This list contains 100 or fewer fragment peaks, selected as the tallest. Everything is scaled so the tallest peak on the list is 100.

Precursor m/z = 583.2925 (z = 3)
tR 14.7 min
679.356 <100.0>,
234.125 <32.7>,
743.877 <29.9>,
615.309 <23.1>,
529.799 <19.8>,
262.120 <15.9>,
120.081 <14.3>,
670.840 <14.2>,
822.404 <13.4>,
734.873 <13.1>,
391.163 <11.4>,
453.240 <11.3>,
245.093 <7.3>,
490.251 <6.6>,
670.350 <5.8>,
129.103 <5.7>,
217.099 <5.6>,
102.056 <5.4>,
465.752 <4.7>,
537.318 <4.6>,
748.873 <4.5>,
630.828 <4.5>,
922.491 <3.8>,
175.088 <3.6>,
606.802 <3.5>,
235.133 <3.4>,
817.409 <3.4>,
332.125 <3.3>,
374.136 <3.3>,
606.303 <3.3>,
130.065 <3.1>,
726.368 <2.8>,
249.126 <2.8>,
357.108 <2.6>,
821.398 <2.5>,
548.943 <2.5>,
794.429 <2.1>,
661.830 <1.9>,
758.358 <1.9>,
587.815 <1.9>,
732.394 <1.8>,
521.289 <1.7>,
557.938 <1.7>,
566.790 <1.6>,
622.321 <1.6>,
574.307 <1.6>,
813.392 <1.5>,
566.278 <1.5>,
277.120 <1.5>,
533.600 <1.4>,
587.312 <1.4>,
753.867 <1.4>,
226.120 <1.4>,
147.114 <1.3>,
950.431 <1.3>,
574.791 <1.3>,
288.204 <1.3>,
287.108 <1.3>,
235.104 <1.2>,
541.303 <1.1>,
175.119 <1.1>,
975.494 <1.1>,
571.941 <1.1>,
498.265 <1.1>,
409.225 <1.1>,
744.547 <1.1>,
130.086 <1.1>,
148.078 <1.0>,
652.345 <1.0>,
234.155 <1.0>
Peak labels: immonium E 102.056; immonium F 120.081; y1-H2O 129.103; y1-NH3 130.086; y1 147.114; a2 234.125; b2-NH3 245.093; int. FE-CO 249.126; b2 262.120; int. FE 277.120; b3-NH3 374.136; b3 391.163; y11^3 453.240; y8-NH3^2 521.289; y8^2 529.799; y4 537.318; y9^2 587.312; y9^2 M+1 587.815; y10-NH3^2 622.321; y10^2 630.828; y5 652.345; y11-H2O^2 670.350; y11-NH3^2 670.840; y11^2 679.356; y12-H2O^2 734.873; y12^2 743.877; y13^2 817.409
Match: NFEPSDHLRDYARK
Confidence: 0.99
Modified residues: none | Formula: C76H114N24O24 | Monoisotopic mass: 1746.8438 Da | Intensity explained: 71% | Cleavages seen: 9 of 13 | Stretches of unproven order: H7-R9, Y11-R13

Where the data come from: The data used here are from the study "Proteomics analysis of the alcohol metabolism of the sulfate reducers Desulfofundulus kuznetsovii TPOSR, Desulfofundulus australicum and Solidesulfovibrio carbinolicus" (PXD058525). The sample: material: cells; genotype: wild type; treatment: electron donor: ethanol; dose: 20 mM; medium: sulfate basal medium with cobalt and vitamin B12; time: mid-exponential phase. enzyme=trypsin. Spectra were acquired by HCD fragmentation; the instrument was Orbitrap Exploris 480.